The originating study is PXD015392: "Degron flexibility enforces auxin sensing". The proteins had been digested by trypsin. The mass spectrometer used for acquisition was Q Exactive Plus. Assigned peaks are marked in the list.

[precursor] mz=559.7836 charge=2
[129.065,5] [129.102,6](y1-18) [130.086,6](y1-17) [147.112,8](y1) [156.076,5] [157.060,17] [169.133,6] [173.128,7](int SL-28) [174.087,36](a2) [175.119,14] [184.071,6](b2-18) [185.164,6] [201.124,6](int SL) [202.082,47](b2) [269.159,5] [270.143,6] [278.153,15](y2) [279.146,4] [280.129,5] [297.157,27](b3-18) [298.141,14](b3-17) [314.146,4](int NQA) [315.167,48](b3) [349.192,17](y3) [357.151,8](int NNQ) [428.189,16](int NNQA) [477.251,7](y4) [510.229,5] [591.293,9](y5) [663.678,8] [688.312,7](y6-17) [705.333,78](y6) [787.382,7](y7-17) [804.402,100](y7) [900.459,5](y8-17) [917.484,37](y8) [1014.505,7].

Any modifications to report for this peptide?
Negative.

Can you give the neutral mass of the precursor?
Evaluating 2 × (m/z − 1.00728) gives 1117.553 Da.

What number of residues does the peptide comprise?
10 residues.

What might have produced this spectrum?
NSLVNNQAMK, 0.99

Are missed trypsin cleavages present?
The peptide contains none.